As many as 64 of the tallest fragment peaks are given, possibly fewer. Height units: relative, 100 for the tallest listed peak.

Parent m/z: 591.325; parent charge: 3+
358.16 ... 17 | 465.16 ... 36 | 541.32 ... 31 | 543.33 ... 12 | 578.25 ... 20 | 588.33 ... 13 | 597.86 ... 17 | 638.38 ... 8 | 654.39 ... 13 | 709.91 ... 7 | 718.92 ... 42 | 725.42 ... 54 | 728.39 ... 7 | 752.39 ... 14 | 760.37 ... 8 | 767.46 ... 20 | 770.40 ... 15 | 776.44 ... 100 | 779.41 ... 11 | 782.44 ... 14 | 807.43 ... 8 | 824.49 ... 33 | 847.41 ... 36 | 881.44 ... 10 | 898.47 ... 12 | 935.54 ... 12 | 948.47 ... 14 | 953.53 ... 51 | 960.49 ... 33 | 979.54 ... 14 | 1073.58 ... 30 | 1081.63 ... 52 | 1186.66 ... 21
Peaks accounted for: 725.42 is y6 | 824.49 is y7 | 953.53 is y8 | 1081.63 is y9 | 541.32 is y9^2 | 597.86 is y10^2 | 654.39 is y11^2 | 718.92 is y12^2 | 776.44 is y13^2 | 465.16 is b3 | 578.25 is b4 | 948.47 is b7 | 709.91 is y12-H2O^2 | 358.16 is int. DEI
Proposed sequence: (+57.02)-YDEIIKEVSSYLKK
Certainty: 75%
Close rivals: YD(+57.02)EIIKEVSSYLKK (prob. 5%)
The doubt is over which residue is modified.

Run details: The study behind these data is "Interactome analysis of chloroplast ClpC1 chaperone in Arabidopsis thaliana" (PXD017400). Sample: Arabidopsis thaliana. The sample: material: rosette leaf, StrepTactin affinity eluate. Protein cleavage by trypsin. What were the spectra measured on? Q Exactive.